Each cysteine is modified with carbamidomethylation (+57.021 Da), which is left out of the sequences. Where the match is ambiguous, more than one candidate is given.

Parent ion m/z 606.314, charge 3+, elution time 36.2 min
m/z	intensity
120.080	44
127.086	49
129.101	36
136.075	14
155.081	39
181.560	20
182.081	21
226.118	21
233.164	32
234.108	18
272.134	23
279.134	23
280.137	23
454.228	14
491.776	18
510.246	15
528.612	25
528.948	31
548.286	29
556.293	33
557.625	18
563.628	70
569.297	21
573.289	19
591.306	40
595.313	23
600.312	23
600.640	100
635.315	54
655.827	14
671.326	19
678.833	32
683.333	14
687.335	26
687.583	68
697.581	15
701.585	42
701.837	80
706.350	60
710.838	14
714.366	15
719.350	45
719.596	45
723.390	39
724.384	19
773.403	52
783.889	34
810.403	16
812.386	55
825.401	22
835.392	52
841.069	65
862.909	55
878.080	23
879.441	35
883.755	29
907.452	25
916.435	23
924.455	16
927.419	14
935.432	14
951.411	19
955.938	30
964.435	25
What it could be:
1. RDLRAQLEEASSARSQ (confidence 99%)
Molecular formula: C72H125N27O28
Matched intensity: 26%
Bond coverage: 8 of 15
Protein match: Alpha-internexin (INA, Q16352)
Protein positions: 148-163
Taxon: Homo sapiens
Peptide ends: one end was not made by the enzyme
Peak assignments: 234.11 -> y2+ | 272.13 -> b2+ | 491.78 -> b8++ | 548.29 -> y5+ | 556.29 -> b9++ | 600.31 -> precursor-H2O+++ | 600.64 -> precursor-NH3+++ | 635.32 -> y6+ | 706.35 -> y7+ | 714.37 -> b13++ | 723.39 -> b6-NH3+ | 773.40 -> y14++ | 835.39 -> y8+ | 964.44 -> y9+

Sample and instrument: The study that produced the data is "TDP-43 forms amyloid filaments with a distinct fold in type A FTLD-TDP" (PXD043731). Sample: Homo sapiens. Digested with chymotrypsin. Recorded with HCD fragmentation (instrument: Orbitrap Eclipse).